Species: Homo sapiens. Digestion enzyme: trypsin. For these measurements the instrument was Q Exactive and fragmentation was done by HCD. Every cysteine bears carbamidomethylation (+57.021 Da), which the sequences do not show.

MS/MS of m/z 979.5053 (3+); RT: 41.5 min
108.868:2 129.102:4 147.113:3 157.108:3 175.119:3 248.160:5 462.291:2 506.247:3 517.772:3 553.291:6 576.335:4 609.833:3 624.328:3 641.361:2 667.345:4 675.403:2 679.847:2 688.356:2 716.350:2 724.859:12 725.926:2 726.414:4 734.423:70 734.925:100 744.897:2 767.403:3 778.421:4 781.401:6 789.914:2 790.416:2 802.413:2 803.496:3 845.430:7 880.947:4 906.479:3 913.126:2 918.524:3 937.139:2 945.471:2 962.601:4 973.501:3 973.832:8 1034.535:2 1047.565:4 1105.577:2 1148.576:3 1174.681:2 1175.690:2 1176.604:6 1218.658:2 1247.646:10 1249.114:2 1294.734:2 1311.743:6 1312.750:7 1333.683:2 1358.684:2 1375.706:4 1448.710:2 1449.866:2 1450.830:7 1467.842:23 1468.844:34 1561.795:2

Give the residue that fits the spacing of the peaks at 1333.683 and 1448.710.
The separation is 115.027, consistent with aspartate (D) at residue mass 115.027.

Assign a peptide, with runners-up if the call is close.
KALQEAHQQALDDLQAEEDKVNTLTK (0.99)

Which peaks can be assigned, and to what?
y1 at 147.113, y2 at 248.160, y4 at 462.291, y5 at 576.335, y6 at 675.403, y7 at 803.496, y8 at 918.524, y9 at 1047.565, y10 at 1176.604, y11 at 1247.646, y11++ at 624.328, y12 at 1375.706, y12++ at 688.356, y13++ at 744.897, y14++ at 802.413, y20++ at 1148.576, y24+++ at 913.126, b6 at 641.361, b7 at 778.421, b8 at 906.479, b9 at 1034.535, b9++ at 517.772, b10 at 1105.577, b10++ at 553.291, b11 at 1218.658, b11++ at 609.833, b12 at 1333.683, b12++ at 667.345, b13 at 1448.710, b13++ at 724.859, b14 at 1561.795, b14++ at 781.401, b15++ at 845.430, b16++ at 880.947, b17++ at 945.471, y1-H2O at 129.102, y12-NH3 at 1358.684, y12-NH3++ at 679.847, b13-NH3++ at 716.350, parent-H2O+++ at 973.501, parent-NH3+++ at 973.832